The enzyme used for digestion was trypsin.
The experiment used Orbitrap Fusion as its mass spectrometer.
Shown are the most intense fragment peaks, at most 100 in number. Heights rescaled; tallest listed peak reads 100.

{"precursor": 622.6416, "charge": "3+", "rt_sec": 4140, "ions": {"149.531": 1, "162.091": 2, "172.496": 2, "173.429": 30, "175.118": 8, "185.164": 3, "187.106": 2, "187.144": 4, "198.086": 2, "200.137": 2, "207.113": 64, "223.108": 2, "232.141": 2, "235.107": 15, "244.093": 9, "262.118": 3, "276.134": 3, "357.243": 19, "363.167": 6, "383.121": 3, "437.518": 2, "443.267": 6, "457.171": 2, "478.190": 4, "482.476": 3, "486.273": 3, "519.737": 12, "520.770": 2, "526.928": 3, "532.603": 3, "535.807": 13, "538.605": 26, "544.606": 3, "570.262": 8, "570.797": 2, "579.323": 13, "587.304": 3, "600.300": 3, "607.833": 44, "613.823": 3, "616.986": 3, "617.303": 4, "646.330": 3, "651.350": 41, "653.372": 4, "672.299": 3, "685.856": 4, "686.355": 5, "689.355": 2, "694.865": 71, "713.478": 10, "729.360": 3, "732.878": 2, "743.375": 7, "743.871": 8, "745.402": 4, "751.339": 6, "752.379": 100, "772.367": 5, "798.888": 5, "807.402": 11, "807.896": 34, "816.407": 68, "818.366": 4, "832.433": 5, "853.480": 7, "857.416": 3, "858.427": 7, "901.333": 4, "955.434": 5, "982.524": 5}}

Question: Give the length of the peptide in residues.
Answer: Peptide length = 18 residues.

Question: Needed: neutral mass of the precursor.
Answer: From (m/z − 1.00728) × 3 we get 1864.903 Da.

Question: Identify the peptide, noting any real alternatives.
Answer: SFQDSSGSGQGDIRGVIR (very strong, 99%)

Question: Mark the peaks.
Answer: 175.118 -> y1 | 207.113 -> a2 | 235.107 -> b2 | 244.093 -> internal QD | 276.134 -> internal FQ | 357.243 -> y6^2+ | 363.167 -> b3 | 443.267 -> y8^2+ | 478.190 -> b4 | 535.807 -> y10^2+ | 544.606 -> y16^3+ | 579.323 -> y11^2+ | 607.833 -> y12^2+ | 651.350 -> y13^2+ | 685.856 -> y14-H2O^2+ | 686.355 -> y14-NH3^2+ | 694.865 -> y14^2+ | 713.478 -> y6 | 743.375 -> y15-H2O^2+ | 743.871 -> y15-NH3^2+ | 752.379 -> y15^2+ | 807.402 -> y16-H2O^2+ | 807.896 -> y16-NH3^2+ | 816.407 -> y16^2+